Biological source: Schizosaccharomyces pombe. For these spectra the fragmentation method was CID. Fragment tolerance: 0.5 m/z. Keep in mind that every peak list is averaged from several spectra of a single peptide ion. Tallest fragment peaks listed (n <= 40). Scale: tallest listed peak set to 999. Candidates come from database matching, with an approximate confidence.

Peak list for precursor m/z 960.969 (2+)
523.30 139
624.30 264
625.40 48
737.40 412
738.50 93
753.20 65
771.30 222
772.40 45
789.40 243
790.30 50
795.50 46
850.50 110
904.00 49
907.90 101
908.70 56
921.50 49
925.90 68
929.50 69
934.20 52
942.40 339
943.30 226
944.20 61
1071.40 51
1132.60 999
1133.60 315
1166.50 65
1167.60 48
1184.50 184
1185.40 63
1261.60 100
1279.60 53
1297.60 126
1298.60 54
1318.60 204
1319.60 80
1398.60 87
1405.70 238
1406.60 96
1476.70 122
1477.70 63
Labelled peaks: {"523.30": "y4", "624.30": "y5", "737.40": "y6", "850.50": "y7", "921.50": "y8", "1132.60": "y10", "1261.60": "y11", "1318.60": "y12", "1405.70": "y13", "1476.70": "y14", "795.50": "y15++", "789.40": "b8", "1071.40": "b11", "1184.50": "b12", "1297.60": "b13", "1398.60": "b14", "771.30": "b8-H2O", "1166.50": "b12-H2O", "1279.60": "b13-H2O", "625.40": "y5 iso1", "738.50": "y6 iso1", "772.40": "b8-H2O iso1", "790.30": "b8 iso1", "1133.60": "y10 iso1", "1185.40": "b12 iso1", "1298.60": "b13 iso1", "1319.60": "y12 iso1", "1406.60": "y13 iso1", "1477.70": "y14 iso1"}
Possible peptides:
#1 TDDIASGEPNAILTSFNR | near certain, 99%
Mods: none; Chemical formula: C81H129N23O31; Calculated mass: 1919.9225 Da; Matched intensity: 80%; Cleavages seen: 11 of 17; Protein match: Aconitase-ribosomal protein bL21m fusion protein (aco2, Q9P7D4); Position in protein: 467-484; Taxon: Schizosaccharomyces pombe; Order taken from the database: T1-D3, P9-N10, S15-R18